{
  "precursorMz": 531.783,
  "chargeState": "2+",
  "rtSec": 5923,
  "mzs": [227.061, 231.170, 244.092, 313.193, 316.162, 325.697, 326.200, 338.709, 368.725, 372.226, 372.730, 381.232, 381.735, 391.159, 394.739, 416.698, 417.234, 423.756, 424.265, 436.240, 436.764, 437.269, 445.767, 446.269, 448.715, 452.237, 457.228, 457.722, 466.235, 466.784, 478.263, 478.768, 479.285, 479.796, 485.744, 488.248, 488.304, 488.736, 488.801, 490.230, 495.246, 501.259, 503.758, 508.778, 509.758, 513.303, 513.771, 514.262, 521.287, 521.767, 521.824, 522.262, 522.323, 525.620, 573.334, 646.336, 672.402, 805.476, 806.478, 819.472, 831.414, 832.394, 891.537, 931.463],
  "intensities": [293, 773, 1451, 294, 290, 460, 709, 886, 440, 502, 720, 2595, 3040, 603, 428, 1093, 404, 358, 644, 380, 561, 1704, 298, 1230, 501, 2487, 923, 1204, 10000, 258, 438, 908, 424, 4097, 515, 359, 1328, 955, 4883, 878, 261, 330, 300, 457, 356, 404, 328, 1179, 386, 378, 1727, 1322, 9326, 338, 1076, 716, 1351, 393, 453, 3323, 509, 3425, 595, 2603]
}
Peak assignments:
231.170  y2 +VL
417.234  y4 +GE
573.334  y5 +R
672.402  y6 +V
819.472  y7 +F
244.092  b2 +DQ
391.159  b3 +F
490.230  b4 +V
646.336  b5 +R
832.394  b7 +GE
416.698  b7^2
931.463  b8 +V
466.235  b8^2
457.228  b8-H2O^2
457.722  b8-NH3^2
Candidate: DQFVRGEVL
Estimated confidence: almost certain, 99%
Calculated monoisotopic mass: 1061.5506 Da; Matched intensity: 36%; Cleavages seen: 6 of 8; Source protein: Ubiquitin carboxyl-terminal hydrolase 24 (USP24, Q9UPU5); Residues: 1843-1851; Residues whose order the peaks leave open: D1-Q2, G6-E7

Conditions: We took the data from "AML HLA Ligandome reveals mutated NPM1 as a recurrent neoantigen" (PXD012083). Sample species: Homo sapiens. Sample conditions: material: peripheral blood mononuclear cells; clinical group: acute myeloid leukemia; extract: HLA-bound peptides (immunoprecipitation). Keep in mind that nobody digested this sample with a protease before measuring it. Acquired with CID fragmentation.